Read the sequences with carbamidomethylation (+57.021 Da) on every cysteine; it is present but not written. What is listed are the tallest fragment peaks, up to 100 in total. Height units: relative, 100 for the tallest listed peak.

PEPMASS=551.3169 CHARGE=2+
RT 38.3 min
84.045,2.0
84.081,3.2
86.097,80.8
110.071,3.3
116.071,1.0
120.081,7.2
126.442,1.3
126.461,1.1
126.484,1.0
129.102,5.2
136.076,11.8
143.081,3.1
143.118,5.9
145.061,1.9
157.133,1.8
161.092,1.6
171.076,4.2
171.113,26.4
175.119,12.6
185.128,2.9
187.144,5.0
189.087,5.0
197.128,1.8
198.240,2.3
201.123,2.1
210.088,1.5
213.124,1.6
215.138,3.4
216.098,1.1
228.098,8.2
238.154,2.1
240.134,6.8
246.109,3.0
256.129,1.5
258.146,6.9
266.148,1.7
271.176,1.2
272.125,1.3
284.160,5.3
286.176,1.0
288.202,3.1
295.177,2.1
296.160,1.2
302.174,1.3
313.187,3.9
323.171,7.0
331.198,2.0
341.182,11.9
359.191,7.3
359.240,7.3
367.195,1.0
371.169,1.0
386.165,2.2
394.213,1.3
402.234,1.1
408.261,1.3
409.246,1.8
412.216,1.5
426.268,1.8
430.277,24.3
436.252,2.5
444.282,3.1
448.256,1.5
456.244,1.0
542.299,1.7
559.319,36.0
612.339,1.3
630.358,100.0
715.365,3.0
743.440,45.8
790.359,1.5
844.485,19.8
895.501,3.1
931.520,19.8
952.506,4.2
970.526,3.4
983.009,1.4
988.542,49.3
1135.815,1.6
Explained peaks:
175.119	y1 +R
288.202	y2 +I
359.240	y3 +A
430.277	y4 +A
559.319	y5 +E
630.358	y6 +A
743.440	y7 +L
844.485	y8 +T
931.520	y9 +S
988.542	y10 +G
171.113	b2 +IG
258.146	b3 +S
359.191	b4 +T
271.176	y2-17
970.526	y10-18
240.134	b3-18
341.182	b4-18
143.118	a2
331.198	a4
143.081	AA internal
145.061	GS internal
157.133	LA-28 internal
161.092	ST-28 internal
171.076	ST-18 internal
185.128	LA internal
187.144	TL-28 internal
189.087	ST internal
197.128	TL-18 internal
215.138	TL internal
228.098	GST-18 internal
246.109	GST internal
272.125	AEA internal
286.176	TLA internal
84.045	E-18 immonium
86.097	L/I immonium
Top hit: IGSTLAEAAIR [99%]
PTMs: none
Cleavages seen: 10 of 10
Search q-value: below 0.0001
Source protein: Ribosome-associated complex subunit SSZ1 (SMACR_01370, A0A8S8ZW18)
Protein positions: 522-532
Organism: Sordaria macrospora

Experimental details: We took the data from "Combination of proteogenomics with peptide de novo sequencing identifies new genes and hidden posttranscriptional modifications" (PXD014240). Sample species: Sordaria macrospora. Experimental condition: strain: R19027 (wild type); genotype: wild type; genome: PRJNA391581; material: mycelium; time: 7 days; medium: BMM liquid medium; method: trypsin digestion, pH 8. Cleaved with trypsin.